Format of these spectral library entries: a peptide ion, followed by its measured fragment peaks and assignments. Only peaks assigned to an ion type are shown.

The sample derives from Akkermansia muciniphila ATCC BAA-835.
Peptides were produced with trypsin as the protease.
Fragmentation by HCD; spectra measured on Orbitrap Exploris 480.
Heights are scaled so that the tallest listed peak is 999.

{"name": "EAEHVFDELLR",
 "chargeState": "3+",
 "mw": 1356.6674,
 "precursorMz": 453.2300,
 "msms": [[102.055, 407, "a1"], [110.071, 139, "imm(H)"], [120.081, 999, "imm(F)"], [158.093, 47, "y1-NH3"], [173.092, 73, "a2"], [175.119, 426, "y1"], [183.077, 83, "b2-H2O"], [199.181, 34, "internal-LL-CO"], [201.087, 20, "b2"], [201.148, 35, "y3(2+)"], [209.140, 46, "internal-HV-CO"], [217.083, 37, "internal-DE-CO"], [227.175, 26, "internal-LL"], [237.135, 51, "internal-HV"], [245.077, 93, "internal-DE"], [249.099, 64, "internal-EH-H2O"], [263.102, 72, "internal-FD"], [267.109, 85, "internal-EH"], [271.177, 84, "y2-NH3"], [288.203, 897, "y2"], [314.177, 21, "y5-H2O(2+)"], [338.146, 57, "internal-AEH"], [384.260, 23, "y3-NH3"], [401.287, 730, "y3"], [437.215, 18, "internal-AEHV"], [449.178, 828, "b4-H2O"], [467.188, 52, "b4"], [499.232, 41, "internal-HVFD"], [505.780, 19, "y8-H2O(2+)"], [512.319, 278, "y4-H2O"], [514.780, 79, "y8(2+)"], [530.329, 514, "y4"], [548.245, 880, "b5-H2O"], [566.260, 26, "b5"], [570.300, 25, "y9-H2O(2+)"], [614.819, 26, "y10(2+)"], [627.347, 97, "y5-H2O"], [645.357, 533, "y5"], [695.315, 209, "b6-H2O"], [792.432, 196, "y6"], [810.342, 429, "b7-H2O"], [828.356, 16, "b7"], [891.493, 123, "y7"], [939.382, 184, "b8-H2O"]]}
Match confidence: 99%

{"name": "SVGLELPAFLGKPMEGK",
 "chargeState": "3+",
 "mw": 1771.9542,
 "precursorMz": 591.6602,
 "msms": [[120.081, 565, "imm(F)"], [129.102, 509, "y1-H2O"], [130.086, 148, "y1-NH3"], [147.113, 146, "y1"], [159.112, 999, "a2"], [169.097, 63, "b2-H2O"], [187.107, 260, "b2"], [204.134, 65, "y2"], [226.118, 63, "b3-H2O"], [244.130, 136, "b3"], [300.154, 301, "internal-GLE"], [316.166, 83, "internal-PAF"], [486.271, 640, "internal-PAFLG"], [503.772, 47, "y9(2+)"], [561.270, 194, "y5"], [587.818, 497, "y11(2+)"], [614.364, 66, "internal-PAFLGK"], [644.360, 108, "y12(2+)"], [646.860, 412, "b13-NH3(2+)"], [689.370, 45, "y6"], [708.878, 48, "y13(2+)"], [746.385, 204, "y7"], [793.936, 97, "y15(2+)"], [834.452, 165, "y16-H2O(2+)"], [834.951, 204, "y16-NH3(2+)"], [843.478, 112, "y16(2+)"], [859.471, 143, "y8"], [1006.539, 111, "y9"], [1077.579, 70, "y10"], [1174.629, 447, "y11"]]}
Match confidence: 99%

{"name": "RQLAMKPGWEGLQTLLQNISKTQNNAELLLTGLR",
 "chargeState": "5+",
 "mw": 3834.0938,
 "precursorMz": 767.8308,
 "msms": [[101.071, 216, "imm(Q)"], [102.055, 114, "imm(E)"], [215.139, 137, "internal-TL"], [242.151, 91, "internal-QL"], [345.223, 347, "y3"], [446.271, 755, "y4"], [499.266, 90, "b13(3+)"], [532.946, 148, "b14(3+)"], [533.285, 226, "b14(3+) 13C"], [559.357, 999, "y5"], [600.325, 245, "b5"], [627.825, 143, "b11(2+)"], [672.441, 814, "y6"], [684.367, 339, "b12(2+)"], [689.039, 176, "b18(3+)"], [713.379, 156, "y13-NH3(2+)"], [726.732, 154, "b19(3+)"], [728.422, 114, "b6"], [748.401, 374, "b13(2+)"], [785.530, 560, "y7"], [789.910, 488, "b14-H2O(2+)"], [798.917, 797, "b14(2+)"], [829.463, 351, "y15(2+)"], [846.460, 236, "b15-H2O(2+)"], [855.461, 961, "b15(2+)"], [865.486, 185, "b8-NH3"], [886.006, 124, "y16(2+)"], [903.493, 123, "b16-NH3(2+)"], [912.005, 454, "b16(2+)"], [912.815, 92, "b24(3+)"], [914.569, 540, "y8"], [934.511, 115, "y17-NH3(2+)"], [943.039, 352, "y17(2+)"], [976.019, 210, "b17(2+)"], [976.527, 274, "b17(2+) 13C"], [985.604, 143, "y9"], [998.550, 213, "y18-NH3(2+)"], [1007.064, 314, "y18(2+)"], [1017.540, 306, "b27(3+)"], [1033.057, 344, "b18(2+)"], [1063.606, 131, "y19(2+)"], [1089.596, 154, "b19(2+)"], [1442.801, 110, "y13"]]}
Match confidence: 99%

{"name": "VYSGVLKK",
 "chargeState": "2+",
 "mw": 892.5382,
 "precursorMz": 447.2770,
 "msms": [[129.102, 173, "y1-H2O"], [130.086, 27, "y1-NH3"], [136.075, 559, "imm(Y)"], [147.112, 88, "y1"], [235.144, 619, "a2"], [242.186, 102, "internal-LK"], [244.129, 122, "internal-SGV"], [251.103, 15, "internal-YS"], [257.197, 17, "y2-H2O"], [263.139, 135, "b2"], [270.180, 11, "internal-GVL"], [275.208, 117, "y2"], [307.203, 11, "y6-H2O(2+)"], [316.210, 12, "y6(2+)"], [350.171, 14, "b3"], [357.214, 59, "internal-SGVL"], [379.197, 25, "a4"], [388.292, 76, "y3"], [388.737, 30, "y7-H2O(2+)"], [397.741, 96, "y7(2+)"], [407.192, 34, "b4"], [438.271, 35, "prec-H2O(2+)"], [438.766, 13, "prec-NH3(2+)"], [487.359, 14, "y4"], [544.383, 109, "y5"], [613.405, 32, "y6-H2O"], [631.413, 999, "y6"], [776.466, 60, "y7-H2O"], [794.477, 472, "y7"]]}
Match confidence: 99%

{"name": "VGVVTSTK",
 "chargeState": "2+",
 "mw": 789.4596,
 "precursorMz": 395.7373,
 "msms": [[129.102, 111, "a2"], [130.086, 14, "y1-NH3"], [147.113, 43, "y1"], [157.097, 164, "b2"], [171.149, 40, "internal-VV-CO"], [199.144, 27, "internal-VV"], [201.123, 19, "internal-VT"], [248.160, 63, "y2"], [256.165, 94, "b3"], [317.181, 15, "y3-H2O"], [317.695, 11, "y6(2+)"], [335.192, 140, "y3"], [418.229, 33, "y4-H2O"], [436.240, 318, "y4"], [517.297, 42, "y5-H2O"], [535.308, 421, "y5"], [616.372, 11, "y6-H2O"], [634.378, 213, "y6"], [673.390, 43, "y7-H2O"], [691.398, 999, "y7"]]}
Match confidence: 99%

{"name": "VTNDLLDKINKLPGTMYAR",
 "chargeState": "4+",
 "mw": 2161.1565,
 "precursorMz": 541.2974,
 "msms": [[136.076, 106, "imm(Y)"], [173.128, 177, "a2"], [175.119, 37, "y1"], [201.123, 140, "b2"], [331.126, 106, "internal-TND"], [343.162, 72, "internal-NDL"], [389.188, 33, "y7-H2O(2+)"], [398.194, 329, "y7(2+)"], [454.740, 35, "y8(2+)"], [632.341, 36, "y11(2+)"], [641.306, 37, "y5"], [663.363, 69, "b18(3+)"], [688.367, 105, "y18(3+)"], [698.339, 154, "y6"], [753.908, 50, "y13(2+)"], [754.411, 69, "y13(2+) 13C"], [777.378, 61, "y7-H2O"], [795.381, 999, "y7"], [810.457, 78, "y14(2+)"], [866.994, 38, "y15(2+)"], [908.467, 35, "y8"], [924.501, 59, "y16(2+)"], [972.519, 57, "y17-H2O(2+)"]]}
Match confidence: 99%